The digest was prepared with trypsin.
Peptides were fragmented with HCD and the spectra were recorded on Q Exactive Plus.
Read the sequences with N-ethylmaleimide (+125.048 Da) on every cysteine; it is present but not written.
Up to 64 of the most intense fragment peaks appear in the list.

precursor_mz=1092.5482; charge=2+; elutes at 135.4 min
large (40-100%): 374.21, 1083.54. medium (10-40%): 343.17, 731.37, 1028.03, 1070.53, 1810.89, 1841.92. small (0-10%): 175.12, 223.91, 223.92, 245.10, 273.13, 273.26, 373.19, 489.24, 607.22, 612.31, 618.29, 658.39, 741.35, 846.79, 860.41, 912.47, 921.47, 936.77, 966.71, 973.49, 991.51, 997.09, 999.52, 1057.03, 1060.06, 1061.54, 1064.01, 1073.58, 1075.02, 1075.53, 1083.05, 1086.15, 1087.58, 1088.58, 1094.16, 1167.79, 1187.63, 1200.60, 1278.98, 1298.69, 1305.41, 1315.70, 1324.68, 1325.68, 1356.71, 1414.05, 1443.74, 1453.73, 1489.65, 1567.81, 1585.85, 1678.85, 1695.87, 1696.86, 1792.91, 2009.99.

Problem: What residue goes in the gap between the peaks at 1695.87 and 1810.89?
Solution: Delta = 115.02; match: aspartate (D) (residue mass 115.03).

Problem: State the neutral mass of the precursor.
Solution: M = (m/z − 1.00728) × 2 = 2183.082 Da.

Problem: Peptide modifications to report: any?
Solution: None.

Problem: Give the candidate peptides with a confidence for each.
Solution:
#1 EGRPTAEQQTLIELEDQAR (0.99)

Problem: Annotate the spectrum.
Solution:
1083.54 precursor-18^2+
374.21 y3
1810.89 b16
1028.03 y18^2+
343.17 b3
1841.92 y16
731.37 y6
489.24 y4
1443.74 y12
1453.73 b13
175.12 y1
741.35 b7
1695.87 b15
2009.99 b18
860.41 y7
921.47 y16^2+
999.52 y17^2+
1325.68 b12 isotope
1324.68 b12
1187.63 y10
973.49 y8
618.29 y5
1678.85 b15-17
912.47 y16-18^2+
612.31 b6

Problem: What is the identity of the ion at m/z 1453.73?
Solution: At m/z 1453.73 the ion is b13, which denotes the first 13 residues (EGRPTAEQQTLIE), charge 1+.

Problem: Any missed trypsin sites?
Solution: No, none.

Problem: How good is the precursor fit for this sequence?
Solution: Using the theoretical m/z of 1092.5482, one obtains an error of 0.0 ppm.

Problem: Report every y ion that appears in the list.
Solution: y1, y3, y4, y5, y6, y7, y8, y10, y12, y16, y17 and y18.